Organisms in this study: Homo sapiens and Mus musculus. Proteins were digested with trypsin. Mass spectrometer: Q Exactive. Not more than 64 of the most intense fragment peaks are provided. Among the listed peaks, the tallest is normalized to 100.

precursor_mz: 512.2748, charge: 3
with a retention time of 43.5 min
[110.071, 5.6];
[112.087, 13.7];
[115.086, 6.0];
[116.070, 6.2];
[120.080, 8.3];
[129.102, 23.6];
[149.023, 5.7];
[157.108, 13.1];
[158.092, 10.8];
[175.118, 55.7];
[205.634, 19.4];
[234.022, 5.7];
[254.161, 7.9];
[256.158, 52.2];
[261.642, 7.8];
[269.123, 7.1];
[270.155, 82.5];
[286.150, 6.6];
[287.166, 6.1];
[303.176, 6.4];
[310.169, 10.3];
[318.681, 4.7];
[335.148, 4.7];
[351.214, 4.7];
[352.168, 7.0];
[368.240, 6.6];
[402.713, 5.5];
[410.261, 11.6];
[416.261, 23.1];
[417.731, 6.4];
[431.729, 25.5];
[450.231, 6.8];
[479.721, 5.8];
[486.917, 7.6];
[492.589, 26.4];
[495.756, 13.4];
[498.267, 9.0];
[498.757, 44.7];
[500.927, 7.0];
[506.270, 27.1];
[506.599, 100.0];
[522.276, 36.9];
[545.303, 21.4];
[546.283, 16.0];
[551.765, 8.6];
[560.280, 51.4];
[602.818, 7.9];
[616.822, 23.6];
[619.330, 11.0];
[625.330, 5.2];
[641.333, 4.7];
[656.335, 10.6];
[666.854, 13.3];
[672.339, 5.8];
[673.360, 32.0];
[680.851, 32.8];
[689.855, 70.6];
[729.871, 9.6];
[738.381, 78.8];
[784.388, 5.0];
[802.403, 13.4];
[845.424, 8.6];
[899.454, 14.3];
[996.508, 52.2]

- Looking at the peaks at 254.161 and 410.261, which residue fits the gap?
  A difference of 156.100 is observed; it matches arginine (R), residue mass 156.101.

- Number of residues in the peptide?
  It contains 12 residues.

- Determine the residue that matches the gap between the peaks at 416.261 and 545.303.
  Observed 129.042, residue mass 129.043, matched to glutamate (E).

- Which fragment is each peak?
  - 506.599: prec-NH3+++
- 270.155: b4++
- 689.855: y11++
- 175.118: y1+
- 996.508: y8+
- 560.280: b9++
- 498.757: y8++
- 522.276: b4-NH3+
- 680.851: b11++
- 673.360: y5+
- 506.270: prec-H2O+++
- 431.729: b7++
- 616.822: b10++
- 416.261: y3+
- 545.303: y4+
- 205.634: b3++
- 899.454: y7+
- 112.087: R-NH3 immonium
- 495.756: b8++
- 802.403: y6+
- 157.108: y1-H2O+
- 410.261: b3+
- 619.330: b5-NH3+
- 158.092: y1-NH3+
- 656.335: y5-NH3+
- 310.169: b5-NH3++
- 845.424: b7-NH3+
- 551.765: b9-NH3++
- 254.161: b2+
- 261.642: b4-NH3++
- 450.231: y7++
- 286.150: y2-NH3+
- 303.176: y2+
- 672.339: b11-NH3++
- 784.388: y6-H2O+
- 318.681: b5++
- 641.333: y10++

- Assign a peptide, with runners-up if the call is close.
  RPREPPEQELQR [high, 99%]